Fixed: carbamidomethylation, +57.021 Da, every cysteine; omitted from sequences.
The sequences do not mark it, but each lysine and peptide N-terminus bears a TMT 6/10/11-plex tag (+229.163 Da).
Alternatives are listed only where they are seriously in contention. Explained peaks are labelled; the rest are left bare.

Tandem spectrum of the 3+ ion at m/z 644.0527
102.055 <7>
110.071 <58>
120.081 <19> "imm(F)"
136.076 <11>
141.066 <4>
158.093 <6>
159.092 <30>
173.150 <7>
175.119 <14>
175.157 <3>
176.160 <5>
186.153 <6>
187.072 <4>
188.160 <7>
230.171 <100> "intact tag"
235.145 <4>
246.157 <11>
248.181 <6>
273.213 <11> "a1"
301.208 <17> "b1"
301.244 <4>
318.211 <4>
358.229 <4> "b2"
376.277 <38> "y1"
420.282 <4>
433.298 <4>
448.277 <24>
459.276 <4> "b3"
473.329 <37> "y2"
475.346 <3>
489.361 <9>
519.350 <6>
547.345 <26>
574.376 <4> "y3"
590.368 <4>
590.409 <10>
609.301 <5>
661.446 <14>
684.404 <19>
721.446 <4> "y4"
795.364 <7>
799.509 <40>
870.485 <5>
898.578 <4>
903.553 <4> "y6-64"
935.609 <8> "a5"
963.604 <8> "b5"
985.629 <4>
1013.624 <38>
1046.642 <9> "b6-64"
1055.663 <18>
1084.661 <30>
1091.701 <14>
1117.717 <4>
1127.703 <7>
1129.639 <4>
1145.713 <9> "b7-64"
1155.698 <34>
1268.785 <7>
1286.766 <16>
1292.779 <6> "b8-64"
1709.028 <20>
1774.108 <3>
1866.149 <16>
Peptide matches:
  AGTFKM[+15.9949]VFTPK (confidence 0.99)
Monoisotopic mass: 1929.1366 Da | Precursor mass error: -0.2 ppm | Explained intensity: 32% | Cleavages seen: 8 of 10 | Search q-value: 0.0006 | Protein: Isocitrate dehydrogenase [NADP], mitochondrial (IDH2, P48735) | Position in protein: 189-199 | Neutral mass: 1929.136 Da | Order taken from the database: F4-K5, M6-V7

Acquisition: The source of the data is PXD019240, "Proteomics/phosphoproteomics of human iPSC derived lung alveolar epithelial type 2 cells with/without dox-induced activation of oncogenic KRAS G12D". Derived from Homo sapiens. Sample details: strain: iPSC line with NKX2-1 GFP and SFTPC tdTomato reporters; material: iPSC-derived alveolar epithelial type 2 cells; genotype: doxycycline-inducible KRAS G12D in AAVS1; extract: whole proteome; tmt mix: doxycycline vs vehicle. Digestion protease: trypsin. Spectrometer: Q Exactive HF-X. These are deconvoluted peaks, so an ion of higher charge, the precursor included, can appear at its 1+ m/z.